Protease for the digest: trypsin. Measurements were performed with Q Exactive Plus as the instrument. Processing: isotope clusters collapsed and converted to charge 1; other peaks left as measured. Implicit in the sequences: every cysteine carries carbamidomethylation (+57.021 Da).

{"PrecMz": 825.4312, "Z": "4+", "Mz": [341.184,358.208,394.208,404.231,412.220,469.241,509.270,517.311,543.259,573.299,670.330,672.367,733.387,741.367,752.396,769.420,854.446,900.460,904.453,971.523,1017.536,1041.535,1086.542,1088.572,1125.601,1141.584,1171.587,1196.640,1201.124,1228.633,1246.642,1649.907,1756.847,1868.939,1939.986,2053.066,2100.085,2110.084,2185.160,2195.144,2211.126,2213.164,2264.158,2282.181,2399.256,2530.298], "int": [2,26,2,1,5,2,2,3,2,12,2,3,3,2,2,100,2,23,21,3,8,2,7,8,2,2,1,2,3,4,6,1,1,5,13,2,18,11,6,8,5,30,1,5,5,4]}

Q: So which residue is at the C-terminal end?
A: K, that is, lysine.

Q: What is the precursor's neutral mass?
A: Mass (neutral) 3297.696 Da, computed as (m/z − 1.00728) × 4.

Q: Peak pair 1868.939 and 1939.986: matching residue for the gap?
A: Gap 71.047: alanine (A), residue mass 71.037.

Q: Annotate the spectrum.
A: 358.208 y3; 573.299 y5; 672.367 y6; 769.420 y7; 900.460 y8; 1086.542 y9; 1868.939 y16; 1939.986 y17; 2053.066 y18; 2110.084 y19; 2211.126 y20; 2282.181 y21; 1141.584 y21++; 404.231 b3; 517.311 b4; 733.387 b6; 904.453 b8; 1017.536 b9; 509.270 b9++; 1088.572 b10; 1246.642 b12; 2100.085 b20; 2213.164 b21; 2399.256 b22; 2530.298 b23; 341.184 y3-NH3; 469.241 y4-NH3; 752.396 y7-NH3; 2264.158 y21-H2O; 1228.633 b12-H2O; 1041.535 b20-H2O++; 2195.144 b21-H2O; 2185.160 a21; 412.220 internal-PVSQ

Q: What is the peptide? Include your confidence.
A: KFQLSENGIATGLAIDRNGNLWMPVSQPNK
P(correct): 99%

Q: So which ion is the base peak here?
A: For m/z 769.420, the assignment is y7: the last 7 residues (PVSQPNK), charge 1+.